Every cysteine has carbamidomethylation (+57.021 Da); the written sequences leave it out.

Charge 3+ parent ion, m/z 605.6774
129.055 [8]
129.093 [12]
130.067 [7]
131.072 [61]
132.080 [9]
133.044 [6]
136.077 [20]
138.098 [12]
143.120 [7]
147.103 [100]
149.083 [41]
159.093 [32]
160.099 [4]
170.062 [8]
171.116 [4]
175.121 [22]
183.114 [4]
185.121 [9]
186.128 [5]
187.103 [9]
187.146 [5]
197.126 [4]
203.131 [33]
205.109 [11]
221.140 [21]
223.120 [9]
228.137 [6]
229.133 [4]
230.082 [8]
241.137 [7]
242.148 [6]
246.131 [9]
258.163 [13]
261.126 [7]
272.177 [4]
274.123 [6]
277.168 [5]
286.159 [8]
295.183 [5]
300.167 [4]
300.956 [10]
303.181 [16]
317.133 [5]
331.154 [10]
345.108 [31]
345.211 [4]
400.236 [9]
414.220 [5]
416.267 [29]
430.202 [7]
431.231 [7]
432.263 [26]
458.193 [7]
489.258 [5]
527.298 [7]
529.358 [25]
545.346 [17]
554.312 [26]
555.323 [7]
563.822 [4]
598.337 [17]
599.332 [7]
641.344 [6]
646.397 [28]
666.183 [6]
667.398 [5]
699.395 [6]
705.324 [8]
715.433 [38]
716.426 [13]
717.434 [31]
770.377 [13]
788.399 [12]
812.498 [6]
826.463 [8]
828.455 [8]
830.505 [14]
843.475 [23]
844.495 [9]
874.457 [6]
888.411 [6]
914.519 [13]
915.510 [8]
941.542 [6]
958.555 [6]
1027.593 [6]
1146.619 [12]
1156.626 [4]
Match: GGLGGFGLELAQWLIQR
Posterior probability: 99%
Other possibilities: none found
Molecular formula: C84H131N23O22
Monoisotopic mass: 1813.9839 Da
Share of listed intensity explained: 24%
Bond coverage: 11 of 16
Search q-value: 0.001
Specificity: one end was not made by the enzyme
Order taken from the database: G1-L3, G4-F6, G7-L8
Explained peaks:
y5 715.433
W immonium 159.093
y3 416.267
y4 529.358
y6 843.475
y1 175.121
y2 303.181
y7 914.519
b9-18 770.377
b9 788.399
y2-17 286.159
y6-17 826.463
b3 228.137
y8 1027.593
b8-18 641.344
b6 489.258
y9 1156.626
W immonium iso1 160.099

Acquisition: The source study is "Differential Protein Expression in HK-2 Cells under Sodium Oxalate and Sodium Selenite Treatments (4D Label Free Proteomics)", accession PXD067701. Sample species: Homo sapiens. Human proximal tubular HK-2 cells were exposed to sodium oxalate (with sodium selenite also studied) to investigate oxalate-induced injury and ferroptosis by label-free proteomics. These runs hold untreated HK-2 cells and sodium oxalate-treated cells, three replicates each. Conditions of this sample: strain: HK-2; material: cells. Digest: trypsin. Instrument and fragmentation method: Q Exactive, HCD.